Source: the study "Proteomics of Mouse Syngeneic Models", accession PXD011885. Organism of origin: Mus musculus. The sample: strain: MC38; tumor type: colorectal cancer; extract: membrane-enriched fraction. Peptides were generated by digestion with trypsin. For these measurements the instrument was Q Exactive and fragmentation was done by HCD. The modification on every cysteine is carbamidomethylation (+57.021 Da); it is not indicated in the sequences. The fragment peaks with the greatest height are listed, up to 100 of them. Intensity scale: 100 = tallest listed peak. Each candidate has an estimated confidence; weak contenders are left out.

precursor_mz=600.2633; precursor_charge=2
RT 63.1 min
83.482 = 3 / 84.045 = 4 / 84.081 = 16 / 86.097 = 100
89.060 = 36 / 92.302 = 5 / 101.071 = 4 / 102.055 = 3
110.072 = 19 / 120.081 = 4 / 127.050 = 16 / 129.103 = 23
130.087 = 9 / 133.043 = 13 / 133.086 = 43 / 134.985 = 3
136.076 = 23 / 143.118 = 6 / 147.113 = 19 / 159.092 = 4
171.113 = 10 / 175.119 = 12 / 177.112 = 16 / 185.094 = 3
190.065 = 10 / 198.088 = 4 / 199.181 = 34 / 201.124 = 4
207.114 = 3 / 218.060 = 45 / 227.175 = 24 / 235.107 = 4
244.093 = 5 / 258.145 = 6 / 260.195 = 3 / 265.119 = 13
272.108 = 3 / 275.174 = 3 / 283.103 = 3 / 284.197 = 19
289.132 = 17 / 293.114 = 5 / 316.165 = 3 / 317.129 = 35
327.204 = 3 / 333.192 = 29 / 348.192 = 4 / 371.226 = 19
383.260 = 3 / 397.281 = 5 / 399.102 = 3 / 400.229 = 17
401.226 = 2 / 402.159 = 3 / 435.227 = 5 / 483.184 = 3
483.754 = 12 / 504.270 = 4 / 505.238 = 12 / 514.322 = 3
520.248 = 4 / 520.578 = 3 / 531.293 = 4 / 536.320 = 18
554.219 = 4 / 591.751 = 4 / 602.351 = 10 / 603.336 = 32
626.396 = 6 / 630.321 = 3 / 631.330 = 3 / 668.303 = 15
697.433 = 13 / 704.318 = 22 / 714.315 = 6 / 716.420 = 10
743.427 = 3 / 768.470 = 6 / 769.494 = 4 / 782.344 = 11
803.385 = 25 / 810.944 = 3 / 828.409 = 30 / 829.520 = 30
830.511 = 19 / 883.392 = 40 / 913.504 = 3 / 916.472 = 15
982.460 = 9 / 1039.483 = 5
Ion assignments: 84.08 (Imm-K-NH3), 129.10 (y1-H2O), 130.09 (y1-NH3), 133.04 (a1), 136.08 (Imm-Y), 147.11 (y1), 159.09 (Imm-W), 190.07 (a2), 218.06 (b2), 258.15 (GVT internal), 289.13 (a3), 316.17 (y2-NH3), 317.13 (b3), 333.19 (y2), 505.24 (y4), 520.25 (y9^2+), 591.75 (precursor-NH3^2+), 668.30 (y5), 782.34 (y6), 883.39 (y7), 982.46 (y8), 1039.48 (y9)
Plausible peptides:
1. CGVTNYGDWK, 99%
Modified residues: only the fixed ones
Precursor error: +3.6 ppm
Intensity explained: 31%
Taxon: Mus musculus
Order taken from the database: G7-D8